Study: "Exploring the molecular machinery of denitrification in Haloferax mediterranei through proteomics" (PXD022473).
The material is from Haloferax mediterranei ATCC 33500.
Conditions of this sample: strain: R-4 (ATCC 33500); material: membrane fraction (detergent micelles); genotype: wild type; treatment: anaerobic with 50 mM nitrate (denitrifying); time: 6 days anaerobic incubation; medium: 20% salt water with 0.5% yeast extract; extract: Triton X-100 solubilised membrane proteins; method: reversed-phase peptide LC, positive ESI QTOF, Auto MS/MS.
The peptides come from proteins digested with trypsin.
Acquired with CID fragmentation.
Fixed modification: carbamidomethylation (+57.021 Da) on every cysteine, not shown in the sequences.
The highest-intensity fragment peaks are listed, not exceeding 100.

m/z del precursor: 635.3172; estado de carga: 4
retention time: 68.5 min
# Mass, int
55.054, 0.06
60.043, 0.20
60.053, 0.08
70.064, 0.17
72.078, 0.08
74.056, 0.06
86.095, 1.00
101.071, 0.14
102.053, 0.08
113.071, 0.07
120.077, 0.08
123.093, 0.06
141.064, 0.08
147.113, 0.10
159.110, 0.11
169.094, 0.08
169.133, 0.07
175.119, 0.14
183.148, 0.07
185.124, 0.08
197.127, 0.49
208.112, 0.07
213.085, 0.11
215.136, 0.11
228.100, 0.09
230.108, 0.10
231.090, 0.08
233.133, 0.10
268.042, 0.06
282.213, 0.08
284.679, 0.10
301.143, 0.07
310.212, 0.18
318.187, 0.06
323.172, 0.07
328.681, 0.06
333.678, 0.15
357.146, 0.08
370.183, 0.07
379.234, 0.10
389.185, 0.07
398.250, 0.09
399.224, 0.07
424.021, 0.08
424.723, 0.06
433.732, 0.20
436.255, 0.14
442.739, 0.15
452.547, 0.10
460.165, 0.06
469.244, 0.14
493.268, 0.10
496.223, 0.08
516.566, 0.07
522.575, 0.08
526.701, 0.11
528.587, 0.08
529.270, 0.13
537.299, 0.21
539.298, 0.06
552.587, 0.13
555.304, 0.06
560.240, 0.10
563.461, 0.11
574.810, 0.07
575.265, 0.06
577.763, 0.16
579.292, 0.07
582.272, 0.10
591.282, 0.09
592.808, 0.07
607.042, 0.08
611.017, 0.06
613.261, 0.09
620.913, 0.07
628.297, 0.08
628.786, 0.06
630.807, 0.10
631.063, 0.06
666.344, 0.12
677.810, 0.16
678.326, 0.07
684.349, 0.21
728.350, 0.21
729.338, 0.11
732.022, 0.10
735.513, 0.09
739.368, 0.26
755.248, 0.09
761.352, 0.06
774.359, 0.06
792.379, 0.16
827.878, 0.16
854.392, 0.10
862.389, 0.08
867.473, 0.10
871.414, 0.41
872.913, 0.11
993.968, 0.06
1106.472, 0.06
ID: [Delta:H(2)C(2)]-LGLSGTELSAQTVTYHDPCHLGR (prob. 0.80)
Peak annotations:
imm S	60.04
imm P	70.06
imm V	72.08
imm L/I	86.10
imm Q	101.07
a2	169.13
y1	175.12
b2	197.13
internal-DP	213.09
y4-NH3^2	233.13
a3	282.21
b3	310.21
y6^2	370.18
b4-H2O	379.23
b5-H2O	436.26
y8^2	496.22
y13^3	528.59
b6-H2O	537.30
b6	555.30
y9^2	577.76
y10^2	628.30
precursor-H2O^4	630.81
precursor-NH3^4	631.06
b7-H2O	666.34
y11^2	677.81
b7	684.35
y12^2	728.35
b20^3	732.02
y6	739.37
y13^2	792.38
y14^2	827.88
y7	854.39
y15-H2O^2	862.39
y15^2	871.41